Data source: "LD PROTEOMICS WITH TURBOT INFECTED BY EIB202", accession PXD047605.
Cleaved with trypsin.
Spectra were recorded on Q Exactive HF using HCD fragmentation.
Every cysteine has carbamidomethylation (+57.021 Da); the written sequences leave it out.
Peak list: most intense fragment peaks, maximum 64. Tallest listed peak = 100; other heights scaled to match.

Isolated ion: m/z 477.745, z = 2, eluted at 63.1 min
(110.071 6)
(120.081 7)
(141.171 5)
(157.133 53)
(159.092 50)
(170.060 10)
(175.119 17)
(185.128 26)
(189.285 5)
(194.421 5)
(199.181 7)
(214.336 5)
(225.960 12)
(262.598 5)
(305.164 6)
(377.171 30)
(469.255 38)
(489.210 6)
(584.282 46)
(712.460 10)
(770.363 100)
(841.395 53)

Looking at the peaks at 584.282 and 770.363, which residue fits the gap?
With a residue mass of 186.079, tryptophan (W) matches the gap of 186.081.

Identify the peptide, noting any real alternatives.
LAWDFFR (0.99)

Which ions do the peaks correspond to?
770.363 → y5
841.395 → y6
157.133 → a2
159.092 → imm(W)
584.282 → y4
469.255 → y3
377.171 → y5-NH3++
185.128 → b2
175.119 → y1
120.081 → imm(F)
305.164 → y2-NH3

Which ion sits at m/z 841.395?
The peak at m/z 841.395 is y6: the last 6 residues (AWDFFR), charge 1+.

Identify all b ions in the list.
b2.